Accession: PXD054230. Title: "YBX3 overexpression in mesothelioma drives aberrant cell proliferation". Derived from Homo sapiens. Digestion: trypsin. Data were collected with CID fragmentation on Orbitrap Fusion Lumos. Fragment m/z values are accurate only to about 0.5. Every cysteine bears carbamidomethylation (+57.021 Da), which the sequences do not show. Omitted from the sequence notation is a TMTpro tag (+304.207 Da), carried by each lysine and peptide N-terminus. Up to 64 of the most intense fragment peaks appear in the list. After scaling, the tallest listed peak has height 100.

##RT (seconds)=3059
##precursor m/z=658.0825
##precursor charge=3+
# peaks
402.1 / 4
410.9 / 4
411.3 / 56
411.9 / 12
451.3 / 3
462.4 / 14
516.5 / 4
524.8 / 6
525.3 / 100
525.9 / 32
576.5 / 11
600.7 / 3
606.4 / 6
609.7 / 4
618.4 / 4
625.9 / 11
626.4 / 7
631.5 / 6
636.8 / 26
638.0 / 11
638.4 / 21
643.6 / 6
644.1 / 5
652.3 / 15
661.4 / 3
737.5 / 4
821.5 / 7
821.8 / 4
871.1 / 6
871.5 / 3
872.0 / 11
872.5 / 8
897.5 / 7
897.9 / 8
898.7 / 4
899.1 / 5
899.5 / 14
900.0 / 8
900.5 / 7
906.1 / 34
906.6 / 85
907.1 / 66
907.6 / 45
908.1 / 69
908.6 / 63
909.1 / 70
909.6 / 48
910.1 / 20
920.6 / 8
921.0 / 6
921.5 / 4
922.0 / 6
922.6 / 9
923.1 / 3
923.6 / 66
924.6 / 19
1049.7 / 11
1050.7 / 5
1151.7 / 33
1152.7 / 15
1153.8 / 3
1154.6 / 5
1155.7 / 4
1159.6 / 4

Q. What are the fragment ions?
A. {"411.3": "y4²⁺", "462.4": "b3²⁺", "525.3": "y6²⁺", "576.5": "b5²⁺", "618.4": "y8²⁺", "652.3": "p-H2O³⁺", "737.5": "b1", "821.5": "y4", "899.5": "b8²⁺", "906.6": "b3-NH3", "923.6": "b3", "924.6": "b3 13C", "1049.7": "y6", "1050.7": "y6 13C", "1151.7": "b5", "1152.7": "b5 13C"}

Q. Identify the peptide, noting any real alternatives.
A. KADIDLTKR
How sure: 95%

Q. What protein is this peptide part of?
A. Small ribosomal subunit protein uS13 (RPS18, P62269), residues 47 to 55.